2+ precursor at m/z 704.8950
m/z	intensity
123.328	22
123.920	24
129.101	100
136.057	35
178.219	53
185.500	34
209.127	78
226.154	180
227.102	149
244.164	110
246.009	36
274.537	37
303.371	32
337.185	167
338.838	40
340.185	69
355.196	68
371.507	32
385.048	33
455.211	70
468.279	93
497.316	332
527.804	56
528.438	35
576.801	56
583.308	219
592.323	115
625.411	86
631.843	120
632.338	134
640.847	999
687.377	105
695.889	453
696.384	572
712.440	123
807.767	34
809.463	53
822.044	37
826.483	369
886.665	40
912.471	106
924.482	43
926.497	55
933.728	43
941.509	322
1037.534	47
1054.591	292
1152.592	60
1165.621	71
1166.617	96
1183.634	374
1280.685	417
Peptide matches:
1. KPEIDNSKPRPK [99%]
Mods: none | Elemental formula: C61H105N19O19 | Cleavages seen: 10 of 11 | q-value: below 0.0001 | Protein match: Phosphoribosylformylglycinamidine synthase (purL, A5FAQ1) | Residues: 961-972 | Taxon: Flavobacterium johnsoniae | Order not fixed by the main ion series: P9-R10
Fragment assignments: 129.101 y1-H2O+, 209.127 b2-NH3+, 226.154 b2+, 227.102 int(PE), 244.164 y2+, 337.185 b3-H2O+, 340.185 int(PEI), 355.196 b3+, 455.211 int(PEID), 468.279 b4+, 497.316 y4+, 527.804 y9++, 583.308 b5+, 592.323 y10++, 625.411 y5+, 631.843 b11++, 632.338 y11-NH3++, 640.847 y11++, 695.889 prec-H2O++, 696.384 prec-NH3++, 712.440 y6+, 809.463 y7-NH3+, 826.483 y7+, 912.471 b8+, 924.482 y8-NH3+, 941.509 y8+, 1054.591 y9+, 1165.621 b10+, 1166.617 y10-NH3+, 1183.634 y10+, 1280.685 y11+

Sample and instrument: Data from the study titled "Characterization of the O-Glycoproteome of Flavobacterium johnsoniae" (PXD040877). The sample analysed here came from Flavobacterium johnsoniae UW101. Recorded for this sample: strain: UW101; material: soluble fraction; extract: SDS-PAGE gel bands, trypsin digest. Digest: trypsin. Instrument | Orbitrap Fusion Lumos.